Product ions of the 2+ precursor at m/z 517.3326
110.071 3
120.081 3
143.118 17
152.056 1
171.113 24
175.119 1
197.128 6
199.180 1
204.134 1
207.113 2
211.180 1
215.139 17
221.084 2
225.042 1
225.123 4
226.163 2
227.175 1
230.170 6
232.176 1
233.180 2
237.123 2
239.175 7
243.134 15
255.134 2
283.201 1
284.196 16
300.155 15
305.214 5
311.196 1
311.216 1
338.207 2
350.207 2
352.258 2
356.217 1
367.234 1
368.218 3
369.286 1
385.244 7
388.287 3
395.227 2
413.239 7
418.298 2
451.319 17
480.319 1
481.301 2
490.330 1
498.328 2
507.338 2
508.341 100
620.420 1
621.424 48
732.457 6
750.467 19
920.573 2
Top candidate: LGIEIGK(+304.21) (0.50); else LGLELGK(+304.21) (0.50)
Observed mass: 1032.651 Da
What each peak is (best match):
143.118	a(2)
171.113	b(2)
215.139	IE-CO internal
225.123	IE-H2O internal
243.134	IE internal
284.196	b(3)
300.155	GIE internal
305.214	tag ion
338.207	IEI-H2O internal
356.217	IEI internal
385.244	a(4)
395.227	b(4)-H2O
413.239	b(4)
451.319	y(1)
490.330	y(2)-H2O
508.341	y(2)
621.424	y(3)
732.457	y(4)-H2O
750.467	y(4)
920.573	y(6)

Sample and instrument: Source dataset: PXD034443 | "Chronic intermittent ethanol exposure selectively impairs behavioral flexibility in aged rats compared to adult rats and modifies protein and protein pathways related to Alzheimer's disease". The analysed material came from Rattus norvegicus. Sample conditions: material: hippocampus; time: young adult (8 weeks old at start); extract: phosphopeptide enrichment; tmt mix: ethanol gavage and water gavage rats; fraction: 10. Protease: trypsin. Acquisition was done on Q Exactive HF.